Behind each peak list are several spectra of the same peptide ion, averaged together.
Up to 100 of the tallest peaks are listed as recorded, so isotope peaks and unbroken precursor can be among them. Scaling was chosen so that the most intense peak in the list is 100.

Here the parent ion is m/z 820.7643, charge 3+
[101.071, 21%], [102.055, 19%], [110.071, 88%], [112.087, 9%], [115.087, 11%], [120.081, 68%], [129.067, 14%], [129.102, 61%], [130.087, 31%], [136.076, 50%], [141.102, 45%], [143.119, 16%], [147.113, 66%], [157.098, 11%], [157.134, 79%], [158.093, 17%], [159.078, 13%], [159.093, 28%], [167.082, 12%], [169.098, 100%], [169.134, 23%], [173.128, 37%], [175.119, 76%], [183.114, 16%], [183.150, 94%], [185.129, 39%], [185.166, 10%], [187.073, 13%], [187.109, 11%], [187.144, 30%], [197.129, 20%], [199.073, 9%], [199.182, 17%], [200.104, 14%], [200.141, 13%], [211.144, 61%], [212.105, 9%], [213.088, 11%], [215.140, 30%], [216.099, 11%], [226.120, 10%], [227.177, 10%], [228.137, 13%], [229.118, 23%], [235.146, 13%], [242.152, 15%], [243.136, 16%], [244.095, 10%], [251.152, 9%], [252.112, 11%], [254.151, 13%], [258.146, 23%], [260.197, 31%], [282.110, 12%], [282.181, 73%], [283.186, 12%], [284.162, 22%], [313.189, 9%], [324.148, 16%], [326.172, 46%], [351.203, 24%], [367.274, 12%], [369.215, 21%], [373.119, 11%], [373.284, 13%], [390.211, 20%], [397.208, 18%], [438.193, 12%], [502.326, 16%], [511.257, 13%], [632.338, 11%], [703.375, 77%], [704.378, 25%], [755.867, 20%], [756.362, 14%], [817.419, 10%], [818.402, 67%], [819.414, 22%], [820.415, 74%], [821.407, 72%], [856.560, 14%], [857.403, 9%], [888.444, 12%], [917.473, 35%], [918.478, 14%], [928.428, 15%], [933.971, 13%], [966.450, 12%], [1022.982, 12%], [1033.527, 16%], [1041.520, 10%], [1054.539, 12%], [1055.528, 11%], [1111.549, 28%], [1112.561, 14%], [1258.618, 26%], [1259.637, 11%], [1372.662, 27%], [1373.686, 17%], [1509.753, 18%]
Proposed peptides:
* LPALSLGLWHNFGHVN[Deamidated]ALESQR - 0.99
PTMs: deamidation on N16 | Elemental formula: C112H170N32O31 | Calculated mass: 2459.2710 Da | Backbone bonds with an ion: 13 of 21 | Protein match: L-glyceraldehyde 3-phosphate reductase (gpr, Q46851) | Protein positions: 25-46 | Protein's organism: Escherichia coli
Fragment ions:
m/z 101.071: Imm-Q
m/z 102.055: Imm-E
m/z 110.071: Imm-H
m/z 112.087: Imm-R-17
m/z 120.081: Imm-F
m/z 158.093: y1-17
m/z 159.093: Imm-W
m/z 175.119: y1
m/z 183.150: a2
m/z 211.144: b2
m/z 258.146: int(SLG)
m/z 282.181: b3
m/z 283.186: b3 M+1
m/z 369.215: int(PALS)
m/z 390.211: y3
m/z 438.193: int(WHN)
m/z 632.338: y5
m/z 703.375: y6
m/z 704.378: y6 M+1
m/z 818.402: y7
m/z 819.414: y7 M+1
m/z 917.473: y8
m/z 918.478: y8 M+1
m/z 1033.527: y18^2
m/z 1054.539: y9
m/z 1055.528: y9 M+1
m/z 1111.549: y10
m/z 1112.561: y10 M+1
m/z 1258.618: y11
m/z 1259.637: y11 M+1
m/z 1372.662: y12
m/z 1373.686: y12 M+1

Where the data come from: Sample from Escherichia coli. The peptide ions were fragmented by HCD.